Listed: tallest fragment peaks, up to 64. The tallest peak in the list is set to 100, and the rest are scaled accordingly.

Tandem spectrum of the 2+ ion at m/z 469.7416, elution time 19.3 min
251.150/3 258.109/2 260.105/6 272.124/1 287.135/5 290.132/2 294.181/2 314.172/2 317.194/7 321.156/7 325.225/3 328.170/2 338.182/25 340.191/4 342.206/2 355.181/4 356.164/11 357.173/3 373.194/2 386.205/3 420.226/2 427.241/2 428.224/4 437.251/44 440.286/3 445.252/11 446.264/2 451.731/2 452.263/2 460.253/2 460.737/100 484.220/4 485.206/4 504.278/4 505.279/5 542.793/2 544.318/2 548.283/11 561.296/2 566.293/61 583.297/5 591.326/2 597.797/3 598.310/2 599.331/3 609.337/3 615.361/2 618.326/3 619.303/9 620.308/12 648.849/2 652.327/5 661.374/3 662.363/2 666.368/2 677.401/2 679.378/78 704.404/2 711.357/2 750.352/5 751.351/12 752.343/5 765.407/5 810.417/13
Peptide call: QMLEVYR
Estimated probability: 99%
PTMs: none
Mass error: -0.5 ppm
Share of listed intensity explained: 69%
Bonds covered: 5 of 6
Protein: Proline--tRNA ligase (proS, Q1CXV1)
Protein positions: 181-187
Peak assignments:
251.150/3(none) 258.109/2(none) 260.105/6(b2) 272.124/1(none) 287.135/5(none) 290.132/2(none) 294.181/2(none) 314.172/2(none) 317.194/7(none) 321.156/7(y2-NH3) 325.225/3(none) 328.170/2(none) 338.182/25(y2) 340.191/4(y5++) 342.206/2(none) 355.181/4(b3-H2O) 356.164/11(b3-NH3) 357.173/3(none) 373.194/2(b3) 386.205/3(none) 420.226/2(y3-NH3) 427.241/2(none) 428.224/4(none) 437.251/44(y3) 440.286/3(none) 445.252/11(none) 446.264/2(none) 451.731/2(none) 452.263/2(none) 460.253/2(none) 460.737/100(parent-H2O++) 484.220/4(b4-H2O) 485.206/4(b4-NH3) 504.278/4(none) 505.279/5(none) 542.793/2(none) 544.318/2(none) 548.283/11(y4-H2O) 561.296/2(none) 566.293/61(y4) 583.297/5(none) 591.326/2(none) 597.797/3(none) 598.310/2(none) 599.331/3(none) 609.337/3(none) 615.361/2(none) 618.326/3(none) 619.303/9(none) 620.308/12(none) 648.849/2(none) 652.327/5(none) 661.374/3(none) 662.363/2(none) 666.368/2(none) 677.401/2(none) 679.378/78(y5) 704.404/2(none) 711.357/2(none) 750.352/5(none) 751.351/12(none) 752.343/5(none) 765.407/5(none) 810.417/13(y6)

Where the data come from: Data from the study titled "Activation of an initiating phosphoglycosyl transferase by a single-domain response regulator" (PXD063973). Taxonomy: Myxococcus xanthus DK 1622. The proteins were cleaved with trypsin. Spectra were acquired by HCD fragmentation; the instrument was Orbitrap Exploris 480.